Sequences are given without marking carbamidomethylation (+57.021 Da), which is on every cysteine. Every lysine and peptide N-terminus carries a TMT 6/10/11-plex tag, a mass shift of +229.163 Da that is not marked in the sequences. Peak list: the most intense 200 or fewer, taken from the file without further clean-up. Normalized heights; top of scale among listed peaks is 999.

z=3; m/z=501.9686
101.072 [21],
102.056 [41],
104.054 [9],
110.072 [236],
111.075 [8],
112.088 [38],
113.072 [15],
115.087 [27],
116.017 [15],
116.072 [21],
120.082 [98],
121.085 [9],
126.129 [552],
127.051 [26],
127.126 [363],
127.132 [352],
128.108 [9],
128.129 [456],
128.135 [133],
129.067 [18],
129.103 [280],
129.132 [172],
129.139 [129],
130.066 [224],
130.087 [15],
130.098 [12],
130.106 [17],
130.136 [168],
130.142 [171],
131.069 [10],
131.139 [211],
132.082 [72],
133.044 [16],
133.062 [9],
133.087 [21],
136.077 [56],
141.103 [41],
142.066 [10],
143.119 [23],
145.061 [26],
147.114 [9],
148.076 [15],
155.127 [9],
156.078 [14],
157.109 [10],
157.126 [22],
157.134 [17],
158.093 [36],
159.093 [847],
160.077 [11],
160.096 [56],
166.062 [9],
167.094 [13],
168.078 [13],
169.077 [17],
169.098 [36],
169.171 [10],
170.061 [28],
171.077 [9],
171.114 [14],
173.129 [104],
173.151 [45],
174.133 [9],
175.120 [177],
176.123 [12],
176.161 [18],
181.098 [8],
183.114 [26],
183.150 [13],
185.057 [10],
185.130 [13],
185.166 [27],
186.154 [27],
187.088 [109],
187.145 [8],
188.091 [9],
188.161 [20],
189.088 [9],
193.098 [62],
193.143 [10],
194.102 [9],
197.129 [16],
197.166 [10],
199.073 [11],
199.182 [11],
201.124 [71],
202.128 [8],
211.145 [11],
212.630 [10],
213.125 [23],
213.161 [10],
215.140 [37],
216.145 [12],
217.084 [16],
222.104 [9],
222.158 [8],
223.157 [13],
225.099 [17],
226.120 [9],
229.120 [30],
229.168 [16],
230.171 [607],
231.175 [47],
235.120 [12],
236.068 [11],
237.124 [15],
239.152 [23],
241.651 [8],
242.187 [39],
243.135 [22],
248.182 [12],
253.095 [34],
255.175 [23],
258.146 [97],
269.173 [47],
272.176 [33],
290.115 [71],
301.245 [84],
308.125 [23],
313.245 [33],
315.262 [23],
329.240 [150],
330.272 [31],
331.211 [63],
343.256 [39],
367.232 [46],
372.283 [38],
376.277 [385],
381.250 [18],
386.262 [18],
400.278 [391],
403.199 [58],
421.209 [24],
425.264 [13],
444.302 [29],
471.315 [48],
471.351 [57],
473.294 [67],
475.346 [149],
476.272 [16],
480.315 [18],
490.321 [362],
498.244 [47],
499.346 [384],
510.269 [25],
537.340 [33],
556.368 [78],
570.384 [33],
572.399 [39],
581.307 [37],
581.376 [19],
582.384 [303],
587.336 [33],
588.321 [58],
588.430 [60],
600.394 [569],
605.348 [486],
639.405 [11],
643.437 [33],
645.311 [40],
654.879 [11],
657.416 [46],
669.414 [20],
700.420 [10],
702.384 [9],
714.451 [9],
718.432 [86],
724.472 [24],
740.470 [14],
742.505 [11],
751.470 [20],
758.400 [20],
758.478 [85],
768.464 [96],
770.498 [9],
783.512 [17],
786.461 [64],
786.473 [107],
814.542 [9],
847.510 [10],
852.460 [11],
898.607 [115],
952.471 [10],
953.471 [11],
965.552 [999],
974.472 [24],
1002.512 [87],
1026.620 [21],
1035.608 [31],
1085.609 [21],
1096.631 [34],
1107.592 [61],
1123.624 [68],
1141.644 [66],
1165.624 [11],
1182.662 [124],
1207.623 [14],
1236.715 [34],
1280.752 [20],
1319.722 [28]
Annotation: 376.28 = y1; 490.32 = y2; 605.35 = y3; 718.43 = y4; 329.24 = b1; 400.28 = b2; 499.35 = b3; 600.39 = b4; 786.47 = b5; 473.29 = y2-NH3; 587.34 = y3-H2O; 588.32 = y3-NH3; 700.42 = y4-H2O; 582.38 = b4-H2O; 768.46 = b5-H2O; 301.25 = a1; 372.28 = a2; 471.35 = a3; 572.40 = a4; 758.48 = a5; 143.12 = int AV-CO; 171.11 = int AV; 173.13 = int VT-CO; 183.11 = int VT-H2O; 201.12 = int VT; 229.12 = int ID; 159.09 = W immonium; 230.17 = whole tag; 126.13 = reporter; 127.13 = reporter; 127.13 = reporter; 128.13 = reporter; 128.14 = reporter; 129.13 = reporter; 129.14 = reporter; 130.14 = reporter; 130.14 = reporter; 131.14 = reporter; 160.10 = W immonium iso1; 174.13 = int VT-CO iso1; 202.13 = int VT iso1; 231.18 = whole tag iso1
ID: VAVTWIDNK, probability 0.99
Modifications: only the fixed ones
Chemical formula: C64[13C]8H116N14[15N]2O18
Calculated monoisotopic mass: 1502.8863 Da
Error: -1.5 ppm
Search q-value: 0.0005
Source protein: Sulfur oxidation protein (SoxZ) (soxZ, Q0K5U5)
Observed mass: 1502.884 Da
Residues the ladder does not order: none

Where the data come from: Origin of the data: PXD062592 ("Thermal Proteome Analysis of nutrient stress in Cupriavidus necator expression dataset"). Source species: Cupriavidus necator H16. Sample conditions: strain: H16; material: cells. Enzyme: trypsin. The spectra were recorded on Q Exactive. These are deconvoluted peaks, so an ion of higher charge, the precursor included, can appear at its 1+ m/z.